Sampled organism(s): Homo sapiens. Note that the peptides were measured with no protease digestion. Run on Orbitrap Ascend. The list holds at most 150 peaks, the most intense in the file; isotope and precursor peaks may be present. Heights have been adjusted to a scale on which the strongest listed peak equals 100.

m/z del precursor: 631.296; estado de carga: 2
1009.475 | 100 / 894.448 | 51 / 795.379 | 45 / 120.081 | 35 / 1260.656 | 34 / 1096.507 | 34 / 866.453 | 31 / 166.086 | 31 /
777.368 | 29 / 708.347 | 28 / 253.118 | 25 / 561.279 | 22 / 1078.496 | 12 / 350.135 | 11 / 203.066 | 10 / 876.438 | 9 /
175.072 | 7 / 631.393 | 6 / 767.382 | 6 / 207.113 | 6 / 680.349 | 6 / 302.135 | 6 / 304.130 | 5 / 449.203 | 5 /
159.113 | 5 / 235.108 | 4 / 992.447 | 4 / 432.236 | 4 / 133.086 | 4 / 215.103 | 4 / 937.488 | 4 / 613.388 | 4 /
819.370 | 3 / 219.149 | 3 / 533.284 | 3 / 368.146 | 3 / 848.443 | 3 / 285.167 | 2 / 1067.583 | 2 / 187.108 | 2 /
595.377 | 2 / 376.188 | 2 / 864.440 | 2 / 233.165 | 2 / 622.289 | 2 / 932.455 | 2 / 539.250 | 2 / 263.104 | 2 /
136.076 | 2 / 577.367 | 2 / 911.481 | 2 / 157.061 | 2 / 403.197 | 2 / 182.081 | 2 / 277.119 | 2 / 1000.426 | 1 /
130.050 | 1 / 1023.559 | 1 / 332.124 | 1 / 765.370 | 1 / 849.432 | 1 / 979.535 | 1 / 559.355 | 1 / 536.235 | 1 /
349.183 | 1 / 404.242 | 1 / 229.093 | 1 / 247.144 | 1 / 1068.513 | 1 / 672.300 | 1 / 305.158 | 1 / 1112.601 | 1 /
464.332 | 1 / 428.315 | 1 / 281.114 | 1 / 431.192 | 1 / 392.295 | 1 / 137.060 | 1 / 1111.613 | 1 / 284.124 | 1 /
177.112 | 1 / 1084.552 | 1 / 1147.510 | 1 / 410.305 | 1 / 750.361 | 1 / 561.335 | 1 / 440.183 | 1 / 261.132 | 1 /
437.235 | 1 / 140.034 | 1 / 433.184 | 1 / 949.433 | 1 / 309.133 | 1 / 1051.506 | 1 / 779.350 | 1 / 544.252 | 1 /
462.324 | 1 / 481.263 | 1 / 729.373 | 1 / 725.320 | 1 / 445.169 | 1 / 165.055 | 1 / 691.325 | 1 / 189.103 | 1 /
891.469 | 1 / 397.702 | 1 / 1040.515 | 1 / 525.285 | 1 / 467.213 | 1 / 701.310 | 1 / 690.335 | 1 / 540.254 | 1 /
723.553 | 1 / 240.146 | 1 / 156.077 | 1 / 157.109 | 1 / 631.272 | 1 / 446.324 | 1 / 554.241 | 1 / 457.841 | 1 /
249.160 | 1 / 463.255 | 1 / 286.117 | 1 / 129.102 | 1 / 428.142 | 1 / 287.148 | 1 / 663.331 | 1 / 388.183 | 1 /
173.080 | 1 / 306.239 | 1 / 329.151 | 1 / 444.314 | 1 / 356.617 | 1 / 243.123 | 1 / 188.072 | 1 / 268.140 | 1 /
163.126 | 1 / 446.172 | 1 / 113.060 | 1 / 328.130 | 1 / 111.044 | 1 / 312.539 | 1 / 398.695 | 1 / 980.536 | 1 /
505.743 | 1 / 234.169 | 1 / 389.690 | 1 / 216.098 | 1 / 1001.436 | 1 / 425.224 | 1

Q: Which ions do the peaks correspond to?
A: imm(F) 120.081 | int. SV-CO 159.113 | y1 166.086 | int. DS-CO 175.072 | int. SV 187.108 | int. DS 203.066 | int. VD 215.103 | y2-H2O 235.108 | y2 253.118 | b2-NH3 268.140 | int. FE 277.119 | int. SVD-H2O 284.124 | b2 285.167 | int. SVD 302.135 | y3-H2O 350.135 | y3 368.146 | a3 404.242 | b3 432.236 | y4-H2O 449.203 | y4 467.213 | a4 533.284 | y5-H2O 536.235 | b4-NH3 544.252 | y5 554.241 | b4 561.279 | p-H2O++ 622.289 | a5 680.349 | b5-H2O 690.335 | b5-NH3 691.325 | y6 701.310 | b5 708.347 | a6 767.382 | b6-H2O 777.368 | b6 795.379 | a7 866.453 | b7-H2O 876.438 | b7 894.448 | b8-NH3 992.447 | b8 1009.475 | a9 1068.513 | b9-H2O 1078.496 | b9 1096.507

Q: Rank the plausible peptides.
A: RQFEFSVDSF
Conf.: 0.99